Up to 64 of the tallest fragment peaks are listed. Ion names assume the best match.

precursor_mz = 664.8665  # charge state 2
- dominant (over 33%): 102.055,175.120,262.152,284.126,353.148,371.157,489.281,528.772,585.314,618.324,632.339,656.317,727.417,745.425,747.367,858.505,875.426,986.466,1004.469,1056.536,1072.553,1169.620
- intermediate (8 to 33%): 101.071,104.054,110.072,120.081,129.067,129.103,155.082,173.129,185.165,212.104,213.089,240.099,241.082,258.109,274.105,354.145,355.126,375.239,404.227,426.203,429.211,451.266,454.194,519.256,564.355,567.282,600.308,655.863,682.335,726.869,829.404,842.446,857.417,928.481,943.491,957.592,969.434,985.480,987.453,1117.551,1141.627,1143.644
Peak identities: 175.120 = y1 +R; 404.227 = y4 +TAG; 519.256 = y5 +D; 632.339 = y6 +I; 745.425 = y7 +I; 858.505 = y8 +L; 1143.644 = y11 +ADV; 727.417 = y7-H2O; 240.099 = b3-NH3; 354.145 = b4-H2O; 355.126 = b4-NH3; 454.194 = b5-NH3; 567.282 = b6-NH3; 101.071 = a1; 655.863 = precursor-H2O++
Top candidate: QGADVLIIDTAGR (99%)
Elemental formula: C56H97N17O20
Calculated monoisotopic mass: 1327.7096 Da
Precursor error: +6.7 ppm
Matched intensity: 21%
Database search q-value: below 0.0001
Species: Acididesulfobacillus acetoxydans
Precursor neutral mass: 1327.718 Da
Stretches of unproven order: Q1-G2, A3-V5, T10-G12
Probable co-eluting peptide: VKDAHMFVGALPGESIEQEENISR (4+, m/z 664.83): 262.152 = y2; 375.239 = y3; 489.281 = y4; 618.324 = y5; 682.335 = b6; 747.367 = y6; 829.404 = b7; 875.426 = y7; 928.481 = b8; 1004.469 = y8; 1056.536 = b10; 1117.551 = y9; 1169.620 = b11

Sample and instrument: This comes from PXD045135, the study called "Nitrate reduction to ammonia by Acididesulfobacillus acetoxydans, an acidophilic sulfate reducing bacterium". The sample under study is from Acididesulfobacillus acetoxydans. Recorded for this sample: strain: DSM 29876; material: cells; medium: anoxic basal medium with glycerol and yeast extract; time: mid-exponential phase; treatment: nitrate as electron acceptor (20 mM nitrate). The peptides result from digestion with trypsin. The spectra come from Orbitrap Exploris 480, and fragmentation was by HCD.